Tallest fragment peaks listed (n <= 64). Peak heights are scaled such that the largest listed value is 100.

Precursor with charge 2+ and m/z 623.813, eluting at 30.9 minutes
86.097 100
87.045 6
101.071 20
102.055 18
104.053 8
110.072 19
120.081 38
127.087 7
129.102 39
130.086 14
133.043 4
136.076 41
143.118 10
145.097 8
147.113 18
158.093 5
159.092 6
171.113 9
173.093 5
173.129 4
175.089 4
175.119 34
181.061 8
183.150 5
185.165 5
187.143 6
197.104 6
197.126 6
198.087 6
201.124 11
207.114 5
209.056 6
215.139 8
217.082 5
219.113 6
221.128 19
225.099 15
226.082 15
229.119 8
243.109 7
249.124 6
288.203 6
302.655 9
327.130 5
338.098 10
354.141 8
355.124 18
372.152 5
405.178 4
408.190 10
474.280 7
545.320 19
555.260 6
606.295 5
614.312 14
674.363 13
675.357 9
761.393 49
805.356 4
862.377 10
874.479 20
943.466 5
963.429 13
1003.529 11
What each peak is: 147.11 (y(1) +K) | 408.19 (y(3) +C(+57.02)T) | 555.26 (y(4) +F) | 805.36 (y(6) +SY) | 862.38 (y(7) +G) | 963.43 (y(8) +T) | 171.11 (b(2) +LG) | 129.10 (y(1)-H2O) | 130.09 (y(1)-NH3) | 143.12 (a(2)) | 86.10 (immonium L/I) | 120.08 (immonium F) | 133.04 (immonium C(cam)) | 136.08 (immonium Y)
What it could be:
- LGITGSYFC(+57.02)TK (highly likely)
Elemental formula: C56H87N13O17S | Bonds covered: 7 of 10 | Stretches of unproven order: L1-G2, S6-Y7, C9-T10
Apparently also in the isolation window: QNELSEAWIR (2+), giving 175.12 (y(1)) | 243.11 (b(2)) | 288.20 (y(2)) | 372.15 (b(3)) | 474.28 (y(3)) | 545.32 (y(4)) | 674.36 (y(5)) | 761.39 (y(6)) | 874.48 (y(7))

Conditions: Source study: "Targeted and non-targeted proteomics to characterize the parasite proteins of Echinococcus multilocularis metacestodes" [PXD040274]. Taxonomy: Echinococcus multilocularis. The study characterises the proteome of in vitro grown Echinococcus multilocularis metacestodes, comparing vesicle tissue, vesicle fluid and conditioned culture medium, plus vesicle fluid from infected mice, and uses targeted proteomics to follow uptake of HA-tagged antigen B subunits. Experimental condition: material: metacestode vesicle tissue; method: nanoLC C18, Q Exactive, data-dependent label-free. Protein digestion was performed with trypsin. Fragmentation type: HCD.